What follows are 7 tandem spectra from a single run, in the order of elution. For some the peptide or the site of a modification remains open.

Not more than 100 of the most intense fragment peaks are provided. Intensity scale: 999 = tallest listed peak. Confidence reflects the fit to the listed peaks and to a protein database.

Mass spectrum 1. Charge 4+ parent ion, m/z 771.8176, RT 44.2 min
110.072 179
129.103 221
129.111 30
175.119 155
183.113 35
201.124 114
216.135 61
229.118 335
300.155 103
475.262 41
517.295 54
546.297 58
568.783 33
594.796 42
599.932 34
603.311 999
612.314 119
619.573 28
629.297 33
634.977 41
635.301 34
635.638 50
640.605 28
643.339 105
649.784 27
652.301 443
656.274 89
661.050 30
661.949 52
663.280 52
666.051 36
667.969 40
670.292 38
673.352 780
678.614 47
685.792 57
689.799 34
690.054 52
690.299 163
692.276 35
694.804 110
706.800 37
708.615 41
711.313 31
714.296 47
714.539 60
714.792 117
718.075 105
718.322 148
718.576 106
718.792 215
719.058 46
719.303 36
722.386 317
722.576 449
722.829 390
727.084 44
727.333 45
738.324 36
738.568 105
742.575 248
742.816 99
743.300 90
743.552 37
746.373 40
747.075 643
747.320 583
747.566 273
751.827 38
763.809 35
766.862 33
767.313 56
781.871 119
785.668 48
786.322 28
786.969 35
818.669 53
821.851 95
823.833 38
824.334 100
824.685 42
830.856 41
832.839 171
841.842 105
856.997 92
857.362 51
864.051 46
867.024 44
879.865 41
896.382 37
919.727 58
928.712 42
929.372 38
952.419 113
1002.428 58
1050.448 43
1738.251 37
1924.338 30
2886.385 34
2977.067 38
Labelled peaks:
ion	m/z
y1	175.119
y4	475.262
y5	546.297
y7	746.373
y9	1050.448
y11(2+)	652.301
y15(2+)	879.865
y22(3+)	856.997
y24(3+)	928.712
y25(4+)	714.539
y26(4+)	743.300
b2	229.118
b3	300.155
b9	1002.428
b12(2+)	663.280
b13(2+)	706.800
b14(2+)	763.809
b18(3+)	678.614
y11-H3PO4(2+)	603.311
y15-H3PO4(2+)	830.856
b16-H3PO4(2+)	841.842
a2	201.124
precursor-H3PO4(4+)	747.075
precursor-NH3(4+)	767.313
immonium H	110.072
y25(4+) M+1	714.792
y26(4+) M+1	743.552
precursor-H3PO4(4+) M+1	747.320
precursor-H3PO4(4+) M+2	747.566
ID: IDASKNEEDEGHSNSS[Phospho]PRHS[Phospho]EAATAQR at M+1 (0.90)
Share of listed intensity explained: 44%

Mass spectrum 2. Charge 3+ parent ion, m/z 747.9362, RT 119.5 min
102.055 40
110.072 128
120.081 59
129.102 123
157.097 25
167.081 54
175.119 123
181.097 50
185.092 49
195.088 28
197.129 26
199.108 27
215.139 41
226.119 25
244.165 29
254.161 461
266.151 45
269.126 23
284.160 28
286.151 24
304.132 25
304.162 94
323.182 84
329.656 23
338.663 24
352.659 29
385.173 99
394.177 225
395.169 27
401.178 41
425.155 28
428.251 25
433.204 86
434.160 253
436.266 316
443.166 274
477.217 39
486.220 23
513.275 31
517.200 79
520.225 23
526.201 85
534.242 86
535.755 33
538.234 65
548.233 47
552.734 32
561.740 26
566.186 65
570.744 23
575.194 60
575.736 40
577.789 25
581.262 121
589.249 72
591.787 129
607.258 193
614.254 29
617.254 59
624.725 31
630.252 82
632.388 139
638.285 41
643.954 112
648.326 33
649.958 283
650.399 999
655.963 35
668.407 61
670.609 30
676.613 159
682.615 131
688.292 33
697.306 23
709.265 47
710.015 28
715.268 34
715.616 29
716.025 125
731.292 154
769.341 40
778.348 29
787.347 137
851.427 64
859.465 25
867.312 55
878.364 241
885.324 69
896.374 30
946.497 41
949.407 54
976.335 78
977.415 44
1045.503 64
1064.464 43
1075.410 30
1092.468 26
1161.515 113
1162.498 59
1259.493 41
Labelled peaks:
ion	m/z
y1	175.119
y2	304.162
y3	433.204
y4	548.233
y7	976.335
y8	1075.410
y10	1259.493
y10(2+)	630.252
b2	286.151
b3	401.178
b4	538.234
y5-H3PO4	617.254
y6-H3PO4	731.292
y7-H3PO4	878.364
y9-H3PO4	1064.464
y10-H3PO4	1161.515
y10-H3PO4(2+)	581.262
b2-NH3	269.126
b4-H2O	520.225
b5-H3PO4	607.258
b5-H3PO4(2+)	304.132
b6-H3PO4(2+)	352.659
b7-H3PO4	885.324
b7-H3PO4(2+)	443.166
b9-H2O(2+)	575.194
b10-H2O(2+)	624.725
a1	102.055
int PSV-H2O	266.151
int PSV	284.160
immonium H	110.072
immonium F	120.081
ID: ERDHS[Phospho]PT[Phospho]PSVFNS[Phospho]DEER (0.98)
Share of listed intensity explained: 30%

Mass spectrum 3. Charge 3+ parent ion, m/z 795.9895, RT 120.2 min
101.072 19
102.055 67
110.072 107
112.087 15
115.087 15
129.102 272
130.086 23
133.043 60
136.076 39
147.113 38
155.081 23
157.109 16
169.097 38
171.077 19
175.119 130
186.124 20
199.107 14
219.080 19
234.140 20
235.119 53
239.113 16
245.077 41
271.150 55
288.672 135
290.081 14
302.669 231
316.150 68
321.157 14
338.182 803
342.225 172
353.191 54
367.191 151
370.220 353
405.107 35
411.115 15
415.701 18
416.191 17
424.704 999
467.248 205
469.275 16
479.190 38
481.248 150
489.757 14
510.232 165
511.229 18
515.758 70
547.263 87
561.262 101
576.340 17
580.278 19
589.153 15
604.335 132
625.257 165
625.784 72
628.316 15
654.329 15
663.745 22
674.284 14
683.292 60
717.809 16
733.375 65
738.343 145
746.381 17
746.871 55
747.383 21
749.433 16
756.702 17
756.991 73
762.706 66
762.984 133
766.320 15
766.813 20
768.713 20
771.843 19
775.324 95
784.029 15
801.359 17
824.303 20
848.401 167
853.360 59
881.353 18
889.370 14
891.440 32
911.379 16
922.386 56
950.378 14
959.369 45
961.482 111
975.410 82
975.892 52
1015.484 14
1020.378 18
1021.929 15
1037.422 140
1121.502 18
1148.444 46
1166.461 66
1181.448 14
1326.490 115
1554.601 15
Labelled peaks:
ion	m/z
y1	175.119
y2	338.182
y4	510.232
y5	625.257
y6	738.343
y7	853.360
y8	1020.378
b2	271.150
b3	370.220
b4(2+)	234.140
b5	604.335
b5(2+)	302.669
b6	733.375
b6(2+)	367.191
b7	848.401
b7(2+)	424.704
b8	961.482
b8(2+)	481.248
b9	1121.502
b9(2+)	561.262
b10(2+)	625.784
b11(2+)	683.292
b13(2+)	824.303
y1-H2O	157.109
y2-NH3	321.157
y8-H3PO4	922.386
y9-H3PO4	1037.422
y10-H3PO4	1166.461
y11-H3PO4	1326.490
y11-H3PO4(2+)	663.745
y13-H3PO4	1554.601
y16-H3PO4(2+)	959.369
b3-NH3	353.191
b7-H2O(2+)	415.701
b7-NH3(2+)	416.191
b11-H2O(2+)	674.284
b12-H3PO4(2+)	717.809
b13-H3PO4(2+)	775.324
b15-H3PO4(2+)	889.370
b17-H3PO4(2+)	975.410
a3	342.225
a5	576.340
precursor-H3PO4(3+)	762.984
int PH	235.119
int ED	245.077
int C[Carbamidomethyl]E	290.081
int C[Carbamidomethyl]ED	405.107
int PHED	479.190
immonium E	102.055
immonium H	110.072
immonium R-NH3	112.087
immonium C(cam)	133.043
immonium Y	136.076
ID: RNVPHEDIC[Carbamidomethyl]EDS[Phospho]DIDGDYR at M+1 (0.99)
Share of listed intensity explained: 76%

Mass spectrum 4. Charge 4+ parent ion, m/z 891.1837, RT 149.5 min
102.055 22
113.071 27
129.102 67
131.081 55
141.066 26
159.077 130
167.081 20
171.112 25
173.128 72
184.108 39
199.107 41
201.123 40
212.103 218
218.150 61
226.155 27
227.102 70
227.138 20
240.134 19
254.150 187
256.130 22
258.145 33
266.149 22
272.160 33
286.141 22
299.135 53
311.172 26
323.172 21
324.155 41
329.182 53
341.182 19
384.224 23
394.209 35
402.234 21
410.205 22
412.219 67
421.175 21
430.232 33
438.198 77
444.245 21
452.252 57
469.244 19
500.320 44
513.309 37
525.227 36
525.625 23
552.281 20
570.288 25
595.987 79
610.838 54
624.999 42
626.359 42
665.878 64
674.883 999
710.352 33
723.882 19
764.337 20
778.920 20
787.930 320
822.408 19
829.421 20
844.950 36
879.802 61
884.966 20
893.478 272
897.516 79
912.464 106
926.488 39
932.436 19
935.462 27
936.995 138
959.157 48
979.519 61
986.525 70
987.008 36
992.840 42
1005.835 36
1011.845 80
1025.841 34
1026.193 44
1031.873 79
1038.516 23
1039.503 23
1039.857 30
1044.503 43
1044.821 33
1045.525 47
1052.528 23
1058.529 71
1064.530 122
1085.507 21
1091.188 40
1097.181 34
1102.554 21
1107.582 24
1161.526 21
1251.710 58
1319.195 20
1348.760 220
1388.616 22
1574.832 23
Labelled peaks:
ion	m/z
y2	218.150
y4	444.245
y8	897.516
y9(2+)	513.309
y11	1251.710
y11(2+)	626.359
y12	1348.760
y12(2+)	674.883
y14(2+)	787.930
y14(3+)	525.625
y15(2+)	844.950
y16(2+)	893.478
y16(3+)	595.987
y17(2+)	936.995
y17(3+)	624.999
y18(2+)	986.525
y24(3+)	912.464
y28(3+)	1044.503
y30(3+)	1097.181
b2	159.077
b3	272.160
b4	329.182
b5	430.232
y1-H2O	129.102
y2-NH3	201.123
y12-H2O(2+)	665.878
y14-H2O(2+)	778.920
y16-NH3(2+)	884.966
y24-H3PO4(2+)	1319.195
b2-H2O	141.066
b3-H2O	254.150
b4-H2O	311.172
b5-H2O	412.219
b6-H2O	469.244
b7-H2O	570.288
a2	131.081
a5	402.234
int LG	171.112
int PN-CO	184.108
int TP	199.107
int PN	212.103
int KP	226.155
int PE	227.102
int EK-H2O	240.134
int EK	258.145
int SPN	299.135
int PEP	324.155
int PNPE	438.198
int PPEK	452.252
int PRTS[Phospho]LE	764.337
immonium E	102.055
ID: ASLGTGTAS[Phospho]PRTS[Phospho]LEVSPNPEPPEKPVRTPEAK at M+1 (0.50) or ASLGTGTAS[Phospho]PRT[Phospho]SLEVSPNPEPPEKPVRTPEAK at M+1 (0.15) or ASLGTGT[Phospho]AS[Phospho]PRTSLEVSPNPEPPEKPVRTPEAK at M+1 (0.15) or ASLGTGT[Phospho]ASPRTS[Phospho]LEVSPNPEPPEKPVRTPEAK at M+1 (0.05)

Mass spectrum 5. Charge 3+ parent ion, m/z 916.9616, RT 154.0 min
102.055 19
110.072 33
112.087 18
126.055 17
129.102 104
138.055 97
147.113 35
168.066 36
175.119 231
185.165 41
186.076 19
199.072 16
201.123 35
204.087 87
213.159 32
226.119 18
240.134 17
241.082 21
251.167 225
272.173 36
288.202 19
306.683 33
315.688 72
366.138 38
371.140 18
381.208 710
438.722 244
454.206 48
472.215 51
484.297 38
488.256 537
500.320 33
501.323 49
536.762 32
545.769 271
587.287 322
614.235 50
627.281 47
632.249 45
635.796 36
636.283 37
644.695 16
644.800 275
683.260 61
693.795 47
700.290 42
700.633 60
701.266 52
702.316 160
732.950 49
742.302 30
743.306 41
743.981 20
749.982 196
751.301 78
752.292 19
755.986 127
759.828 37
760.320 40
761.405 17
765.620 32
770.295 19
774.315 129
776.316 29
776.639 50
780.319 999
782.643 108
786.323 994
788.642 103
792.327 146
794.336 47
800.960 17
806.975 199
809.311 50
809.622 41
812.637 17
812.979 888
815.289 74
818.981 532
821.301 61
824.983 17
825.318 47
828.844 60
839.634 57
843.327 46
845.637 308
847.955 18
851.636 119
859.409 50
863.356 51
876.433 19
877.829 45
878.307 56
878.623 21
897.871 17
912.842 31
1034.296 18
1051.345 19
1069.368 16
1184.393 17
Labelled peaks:
ion	m/z
y1	175.119
y4	501.323
y4(2+)	251.167
y5(2+)	315.688
y6	761.405
y6(2+)	381.208
y7	876.433
y7(2+)	438.722
y8(2+)	488.256
y9(2+)	545.769
y10(2+)	636.283
y11(2+)	693.795
y12(2+)	751.301
b4	472.215
b5	632.249
y4-NH3	484.297
y5-H2O(2+)	306.683
y7-NH3	859.409
y9-H2O(2+)	536.762
y10-H3PO4(2+)	587.287
y11-H3PO4(2+)	644.800
y12-H3PO4(2+)	702.316
y12-H2O(2+)	742.302
y13-H3PO4(2+)	759.828
y14-H3PO4(2+)	843.327
b2-H2O	241.082
b4-H2O	454.206
b5-H2O	614.235
b6-H3PO4	701.266
a1	102.055
immonium R-NH3	112.087
ID: EEGRC[Carbamidomethyl]S[Phospho]S[Phospho]S[Phospho]DDDT[Phospho]DVDMEGLRR (0.99)
Share of listed intensity explained: 36%

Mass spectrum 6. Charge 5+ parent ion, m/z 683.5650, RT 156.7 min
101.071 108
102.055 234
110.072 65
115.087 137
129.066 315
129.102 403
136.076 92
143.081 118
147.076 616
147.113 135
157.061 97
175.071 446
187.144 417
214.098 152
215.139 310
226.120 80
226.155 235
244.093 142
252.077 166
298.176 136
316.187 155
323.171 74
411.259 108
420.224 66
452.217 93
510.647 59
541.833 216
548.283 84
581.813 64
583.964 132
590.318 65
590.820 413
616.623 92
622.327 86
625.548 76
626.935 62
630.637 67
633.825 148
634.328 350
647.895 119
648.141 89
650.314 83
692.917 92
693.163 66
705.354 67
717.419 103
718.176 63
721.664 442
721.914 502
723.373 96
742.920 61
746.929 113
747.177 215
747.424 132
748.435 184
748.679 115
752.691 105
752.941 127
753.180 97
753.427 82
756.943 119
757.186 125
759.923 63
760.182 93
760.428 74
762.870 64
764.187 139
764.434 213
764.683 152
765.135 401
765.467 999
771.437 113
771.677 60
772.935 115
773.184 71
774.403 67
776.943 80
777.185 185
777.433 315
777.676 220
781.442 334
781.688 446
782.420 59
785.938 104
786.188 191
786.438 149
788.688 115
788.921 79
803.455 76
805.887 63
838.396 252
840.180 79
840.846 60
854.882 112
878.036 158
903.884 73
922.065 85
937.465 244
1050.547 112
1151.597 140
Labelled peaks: none made
ID: none found

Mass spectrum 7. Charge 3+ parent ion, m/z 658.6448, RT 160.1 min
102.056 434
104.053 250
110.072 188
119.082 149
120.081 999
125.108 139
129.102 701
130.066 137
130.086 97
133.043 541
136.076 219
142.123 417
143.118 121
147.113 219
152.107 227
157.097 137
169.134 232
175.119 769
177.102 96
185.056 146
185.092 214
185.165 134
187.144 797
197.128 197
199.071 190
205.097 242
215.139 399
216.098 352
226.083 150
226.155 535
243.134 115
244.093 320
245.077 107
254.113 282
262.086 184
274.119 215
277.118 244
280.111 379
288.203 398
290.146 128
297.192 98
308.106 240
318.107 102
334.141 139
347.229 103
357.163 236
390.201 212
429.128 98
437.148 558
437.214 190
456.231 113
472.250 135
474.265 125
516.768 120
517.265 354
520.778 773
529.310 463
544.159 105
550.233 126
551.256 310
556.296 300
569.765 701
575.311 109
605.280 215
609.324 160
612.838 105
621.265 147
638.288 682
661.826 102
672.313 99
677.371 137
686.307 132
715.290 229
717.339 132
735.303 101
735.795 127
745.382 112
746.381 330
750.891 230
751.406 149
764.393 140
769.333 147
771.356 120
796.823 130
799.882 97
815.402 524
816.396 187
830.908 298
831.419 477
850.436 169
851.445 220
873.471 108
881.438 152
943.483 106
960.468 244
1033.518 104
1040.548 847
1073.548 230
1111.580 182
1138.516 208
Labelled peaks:
ion	m/z
y1	175.119
y2	288.203
y4	474.265
y5	575.311
y7	746.381
y10	1138.516
y10(2+)	569.765
y11(2+)	605.280
y12(2+)	661.826
y14(2+)	799.882
b2	215.139
y8-H3PO4	815.402
y9-H3PO4	943.483
y9-H3PO4(2+)	472.250
y10-H3PO4	1040.548
y10-H3PO4(2+)	520.778
y11-H3PO4	1111.580
y11-H3PO4(2+)	556.296
y12-H3PO4(2+)	612.838
y13-H2O(2+)	717.339
y14-H3PO4(2+)	750.891
y15-H3PO4(2+)	830.908
y16-H3PO4(2+)	881.438
b2-H2O	197.128
b3-H2O	357.163
a2	187.144
int APK	297.192
int FEL	390.201
int C[Carbamidomethyl]FE	437.148
int C[Carbamidomethyl]FEL	550.233
immonium E	102.056
immonium F	120.081
immonium C(cam)	133.043
ID: LTC[Carbamidomethyl]FELAPKS[Phospho]GNTGELR at M+1 (0.98)
Share of listed intensity explained: 45%

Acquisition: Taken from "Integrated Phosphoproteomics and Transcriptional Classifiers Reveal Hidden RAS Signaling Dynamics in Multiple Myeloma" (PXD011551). Sample species: Homo sapiens. Conditions of this sample: health: multiple myeloma; strain: MM.1S; extract: phosphopeptide enrichment (Fe3+-IMAC). Proteins were cut into peptides with trypsin. Instrument = Q Exactive Plus; fragmentation = HCD.